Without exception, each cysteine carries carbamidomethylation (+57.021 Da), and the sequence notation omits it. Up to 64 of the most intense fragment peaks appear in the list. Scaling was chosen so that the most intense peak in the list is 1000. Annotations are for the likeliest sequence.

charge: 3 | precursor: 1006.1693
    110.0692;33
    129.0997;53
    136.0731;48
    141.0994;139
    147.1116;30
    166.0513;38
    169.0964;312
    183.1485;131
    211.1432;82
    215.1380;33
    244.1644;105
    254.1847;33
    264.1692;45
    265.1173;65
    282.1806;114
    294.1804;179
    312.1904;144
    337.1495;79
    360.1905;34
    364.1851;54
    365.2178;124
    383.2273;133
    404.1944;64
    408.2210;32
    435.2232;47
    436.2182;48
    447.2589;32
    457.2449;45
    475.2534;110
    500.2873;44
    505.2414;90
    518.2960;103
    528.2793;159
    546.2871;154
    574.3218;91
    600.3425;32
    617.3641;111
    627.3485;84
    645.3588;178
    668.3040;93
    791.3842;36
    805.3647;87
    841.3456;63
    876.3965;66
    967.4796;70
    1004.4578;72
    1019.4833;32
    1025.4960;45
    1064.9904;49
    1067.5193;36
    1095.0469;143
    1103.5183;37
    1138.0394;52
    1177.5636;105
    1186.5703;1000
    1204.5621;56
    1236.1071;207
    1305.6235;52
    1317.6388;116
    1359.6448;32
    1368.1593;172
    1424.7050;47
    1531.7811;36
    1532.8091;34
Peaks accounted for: y(1) (147.1116) | y(2) (244.1644) | y(3) (404.1944) | y(4) (505.2414) | y(5) (668.3040) | y(6) (805.3647) | y(7) (876.3965) | y(8) (1004.4578) | y(9) (1103.5183) | y(10) (1204.5621) | y(11) (1305.6235) | y(13) (1531.7811) | y(16)^2 (967.4796) | y(19)^2 (1138.0394) | y(20)^2 (1186.5703) | y(21)^2 (1236.1071) | y(22)^2 (1317.6388) | y(23)^2 (1368.1593) | y(24)^2 (1424.7050) | b(2) (169.0964) | b(3) (282.1806) | b(4) (383.2273) | b(5) (546.2871) | b(6) (645.3588) | y(20)-18^2 (1177.5636) | y(23)-17^2 (1359.6448) | b(3)-18 (264.1692) | b(4)-18 (365.2178) | b(5)-18 (528.2793) | b(6)-18 (627.3485) | b(14)-17^2 (791.3842) | a(3) (254.1847) | a(5) (518.2960) | a(6) (617.3641) | internal PI-28 (183.1485) | internal PI (211.1432) | internal IT (215.1380) | internal TY (265.1173) | internal VPP (294.1804) | internal PIT (312.1904) | internal YVP (360.1905) | internal TYV (364.1851) | internal YVPP (457.2449) | internal PITY (475.2534) | internal PITYV (574.3218) | immonium H (110.0692) | immonium Y (136.0731)
Best match: APITYVPPEDRMDLLTTVQAHYTCPK
How sure: 99%
PTMs: only the fixed ones
Elemental formula: C134H210N34O41S2
Calculated monoisotopic mass: 3015.4834 Da
Protein's organism: Homo sapiens
Neutral mass: 3015.486 Da

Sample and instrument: The specimen is from Homo sapiens. Sample details: material: ejaculated spermatozoa. The protease here was trypsin. Peptides were fragmented with HCD.